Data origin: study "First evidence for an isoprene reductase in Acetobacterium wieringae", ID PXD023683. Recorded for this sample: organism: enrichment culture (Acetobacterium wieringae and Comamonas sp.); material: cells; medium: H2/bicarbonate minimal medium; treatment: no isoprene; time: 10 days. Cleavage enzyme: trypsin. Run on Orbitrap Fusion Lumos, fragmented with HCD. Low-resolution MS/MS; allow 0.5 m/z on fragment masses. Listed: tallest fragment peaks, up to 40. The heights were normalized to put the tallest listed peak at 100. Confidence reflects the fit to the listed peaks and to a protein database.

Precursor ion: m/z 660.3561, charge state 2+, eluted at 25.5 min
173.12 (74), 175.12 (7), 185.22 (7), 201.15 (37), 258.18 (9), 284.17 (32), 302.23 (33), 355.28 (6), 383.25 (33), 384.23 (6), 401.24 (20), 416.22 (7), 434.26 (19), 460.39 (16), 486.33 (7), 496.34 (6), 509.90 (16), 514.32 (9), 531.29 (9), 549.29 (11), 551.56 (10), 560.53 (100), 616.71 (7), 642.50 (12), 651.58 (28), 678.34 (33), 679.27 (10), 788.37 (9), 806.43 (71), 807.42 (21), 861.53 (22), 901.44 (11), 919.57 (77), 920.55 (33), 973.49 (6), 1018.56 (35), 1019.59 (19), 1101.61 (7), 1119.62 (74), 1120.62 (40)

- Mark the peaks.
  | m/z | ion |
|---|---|
| 434.26 | y_4 |
| 549.29 | y_5 |
| 678.34 | y_6 |
| 806.43 | y_7 |
| 919.57 | y_8 |
| 460.39 | y_8^2 |
| 1018.56 | y_9 |
| 509.90 | y_9^2 |
| 1119.62 | y_10 |
| 560.53 | y_10^2 |
| 616.71 | y_11^2 |
| 201.15 | b_2 |
| 302.23 | b_3 |
| 401.24 | b_4 |
| 514.32 | b_5 |
| 642.50 | b_6 |
| 258.18 | y_2-H2O |
| 416.22 | y_4-H2O |
| 531.29 | y_5-H2O |
| 788.37 | y_7-H2O |
| 901.44 | y_8-H2O |
| 1101.61 | y_10-H2O |
| 551.56 | y_10-H2O^2 |
| 284.17 | b_3-H2O |
| 383.25 | b_4-H2O |
| 496.34 | b_5-H2O |
| 173.12 | a_2 |
| 486.33 | a_5 |
| 651.58 | p-H2O^2 |
| 679.27 | y_6 iso1 |
| 807.42 | y_7 iso1 |
| 920.55 | y_8 iso1 |
| 1019.59 | y_9 iso1 |
| 1120.62 | y_10 iso1 |

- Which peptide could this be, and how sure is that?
  SITVIKEDGTEK
Confidence: 99%

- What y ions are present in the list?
  y4, y5, y6, y7, y8, y9, y10 and y11.

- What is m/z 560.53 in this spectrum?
  Ion y_10^2 is the peak at m/z 560.53: the last 10 residues (TVIKEDGTEK), charge 2+.

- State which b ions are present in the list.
  b2, b3, b4, b5 and b6.

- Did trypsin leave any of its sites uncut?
  The chain stayed uncut after K6, which makes 1.